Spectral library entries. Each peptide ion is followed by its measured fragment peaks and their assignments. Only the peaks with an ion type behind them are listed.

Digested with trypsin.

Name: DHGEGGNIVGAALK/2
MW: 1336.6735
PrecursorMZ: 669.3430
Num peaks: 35
110.072 200 H immonium
147.111 292 y1
225.098 240 a2
253.093 999 b2
260.197 163 y2
292.104 44 b3-H2O
310.114 188 b3
331.233 122 y3
402.271 57 y4
411.161 42 a4
439.161 129 b4
459.291 265 y5
504.232 48 b11++
558.358 150 y6
667.248 215 b7
752.332 110 a8
762.314 65 b8-H2O
780.326 283 b8
842.510 63 y9
861.386 40 b9-H2O
879.397 151 b9
899.532 298 y10
918.398 35 b10-H2O
936.419 159 b10
979.455 37 a11
989.441 42 b11-H2O
1007.454 154 b11
1028.575 165 y11
1060.482 58 b12-H2O
1067.579 45 y12-H2O
1078.491 215 b12
1085.595 857 y12
1191.576 55 b13
1222.656 276 y13
1337.683 746 precursor
Posterior probability: 99%

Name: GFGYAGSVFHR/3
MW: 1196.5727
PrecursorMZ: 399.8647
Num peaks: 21
110.071 95 H immonium
120.081 999 F immonium
136.075 544 Y immonium
175.119 217 y1
177.102 722 a2
193.097 592 int. GY-CO
207.113 54 int. YA-CO
221.092 229 int. GY
230.127 21 y3++
235.108 24 int. YA
279.660 23 y4++
285.135 30 int. FH
295.150 49 y2-NH3
312.178 103 y2
323.176 24 y5++
442.222 40 y3-NH3
459.247 268 y3
558.315 104 y4
645.348 123 y5
702.368 554 y6
773.406 525 y7
Posterior probability: 99%

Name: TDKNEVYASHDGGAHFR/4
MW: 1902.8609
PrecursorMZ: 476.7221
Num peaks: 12
102.055 205 E immonium
110.071 999 H immonium
136.075 684 Y immonium
175.117 323 y1
266.125 143 int. GAH
588.259 185 b5
644.325 336 y6
759.352 494 y7
896.408 63 y8
983.446 231 y9
1054.478 165 y10
1217.544 303 y11
Posterior probability: 99%

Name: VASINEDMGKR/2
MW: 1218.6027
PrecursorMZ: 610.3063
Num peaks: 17
102.055 84 E immonium
175.116 169 y1
258.141 207 b3
481.738 47 y8++
482.242 51 y8++ isotope
491.278 178 y4
525.257 181 y9++
606.303 177 y5
735.348 201 y6
832.358 141 y7-NH3
849.389 999 y7
962.471 203 y8
1031.481 66 y9-H2O
1032.478 71 y9-NH3
1049.503 588 y9
1102.531 60 y10-H2O
1120.533 143 y10
Posterior probability: 99%